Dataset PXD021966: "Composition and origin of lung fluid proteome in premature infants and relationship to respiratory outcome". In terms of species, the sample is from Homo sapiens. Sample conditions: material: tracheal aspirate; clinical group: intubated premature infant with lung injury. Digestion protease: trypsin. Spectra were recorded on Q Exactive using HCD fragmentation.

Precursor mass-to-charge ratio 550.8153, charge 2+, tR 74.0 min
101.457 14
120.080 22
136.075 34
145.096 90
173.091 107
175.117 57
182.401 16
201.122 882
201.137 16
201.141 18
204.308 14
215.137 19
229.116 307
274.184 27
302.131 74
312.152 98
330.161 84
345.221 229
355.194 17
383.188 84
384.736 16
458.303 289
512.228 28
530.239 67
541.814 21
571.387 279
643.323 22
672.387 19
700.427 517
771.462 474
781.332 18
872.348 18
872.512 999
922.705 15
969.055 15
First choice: DITAEILAVR
Estimated confidence: very high
Mods: none; Formula: C48H85N13O16; Monoisotopic mass: 1099.6237 Da; Explained intensity: 95%; Bonds covered: 8 of 9; Protein match: BPI fold-containing family A member 1 (BPIFA1, Q9NP55); Species: Homo sapiens; Measured neutral mass: 1099.616 Da
Peak labels: 872.512 y8, 201.122 a2, 700.427 y6, 771.462 y7, 229.116 b2, 458.303 y4, 571.387 y5, 345.221 y3, 173.091 TA internal, 312.152 b3-H2O, 145.096 TA-CO internal, 383.188 b4-H2O, 330.161 b3, 302.131 TAE internal, 530.239 b5, 175.117 y1, 512.228 b5-H2O, 274.184 y2, 643.323 b6, 215.137 IT internal